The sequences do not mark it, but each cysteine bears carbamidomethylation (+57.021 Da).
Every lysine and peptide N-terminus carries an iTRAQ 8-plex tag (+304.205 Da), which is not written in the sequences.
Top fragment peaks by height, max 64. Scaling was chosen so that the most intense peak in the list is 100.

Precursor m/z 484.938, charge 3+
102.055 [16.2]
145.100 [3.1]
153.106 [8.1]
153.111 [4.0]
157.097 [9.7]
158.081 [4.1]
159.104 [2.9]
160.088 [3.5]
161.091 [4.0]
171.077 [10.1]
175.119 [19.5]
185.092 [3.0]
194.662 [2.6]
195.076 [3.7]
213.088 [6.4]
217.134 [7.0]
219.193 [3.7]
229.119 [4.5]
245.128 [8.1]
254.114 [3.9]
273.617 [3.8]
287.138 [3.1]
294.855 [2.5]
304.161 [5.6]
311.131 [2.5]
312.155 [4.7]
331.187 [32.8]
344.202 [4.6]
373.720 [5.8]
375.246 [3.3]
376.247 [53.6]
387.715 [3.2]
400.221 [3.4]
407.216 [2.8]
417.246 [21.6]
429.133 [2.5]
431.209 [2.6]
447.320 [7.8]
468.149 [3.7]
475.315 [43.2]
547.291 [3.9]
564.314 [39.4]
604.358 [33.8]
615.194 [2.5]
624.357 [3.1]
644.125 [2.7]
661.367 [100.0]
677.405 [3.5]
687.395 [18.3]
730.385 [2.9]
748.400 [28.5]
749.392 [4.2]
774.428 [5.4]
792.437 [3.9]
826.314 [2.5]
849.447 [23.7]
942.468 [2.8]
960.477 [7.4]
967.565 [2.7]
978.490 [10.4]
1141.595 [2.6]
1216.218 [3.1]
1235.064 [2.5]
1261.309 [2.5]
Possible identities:
  AVETSPFLER 99%
Chemical formula: C58[13C]7H105N16[15N]O20 | Backbone bonds with an ion: 9 of 9 | Residues the ladder does not order: none
Peak identities:
102.055 [16.2] [E immonium]
145.100 [3.1] [?]
153.106 [8.1] [?]
153.111 [4.0] [?]
157.097 [9.7] [internal SP-CO]
158.081 [4.1] [?]
159.104 [2.9] [?]
160.088 [3.5] [?]
161.091 [4.0] [?]
171.077 [10.1] [?]
175.119 [19.5] [y(1)]
185.092 [3.0] [internal SP]
194.662 [2.6] [?]
195.076 [3.7] [?]
213.088 [6.4] [?]
217.134 [7.0] [internal PF-CO]
219.193 [3.7] [?]
229.119 [4.5] [internal VE]
245.128 [8.1] [internal PF]
254.114 [3.9] [?]
273.617 [3.8] [?]
287.138 [3.1] [y(2)-NH3]
294.855 [2.5] [?]
304.161 [5.6] [y(2)]
311.131 [2.5] [?]
312.155 [4.7] [?]
331.187 [32.8] [y(5)²⁺]
344.202 [4.6] [?]
373.720 [5.8] [?]
375.246 [3.3] [?]
376.247 [53.6] [b(1)]
387.715 [3.2] [?]
400.221 [3.4] [y(3)-NH3]
407.216 [2.8] [?]
417.246 [21.6] [y(3)]
429.133 [2.5] [?]
431.209 [2.6] [?]
447.320 [7.8] [a(2)]
468.149 [3.7] [?]
475.315 [43.2] [b(2)]
547.291 [3.9] [y(4)-NH3]
564.314 [39.4] [y(4)]
604.358 [33.8] [b(3)]
615.194 [2.5] [?]
624.357 [3.1] [?]
644.125 [2.7] [?]
661.367 [100.0] [y(5)]
677.405 [3.5] [?]
687.395 [18.3] [b(4)-H2O]
730.385 [2.9] [y(6)-H2O]
748.400 [28.5] [y(6)]
749.392 [4.2] [y(6) 13C]
774.428 [5.4] [b(5)-H2O]
792.437 [3.9] [b(5)]
826.314 [2.5] [?]
849.447 [23.7] [y(7)]
942.468 [2.8] [?]
960.477 [7.4] [y(8)-H2O]
967.565 [2.7] [?]
978.490 [10.4] [y(8)]
1141.595 [2.6] [?]
1216.218 [3.1] [?]
1235.064 [2.5] [?]
1261.309 [2.5] [?]

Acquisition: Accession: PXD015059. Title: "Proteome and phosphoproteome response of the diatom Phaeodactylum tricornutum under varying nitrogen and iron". The biological source of the sample is Phaeodactylum tricornutum. Recorded for this sample: material: cells; fraction: fraction 4. Acquisition instrument: LTQ Orbitrap Velos.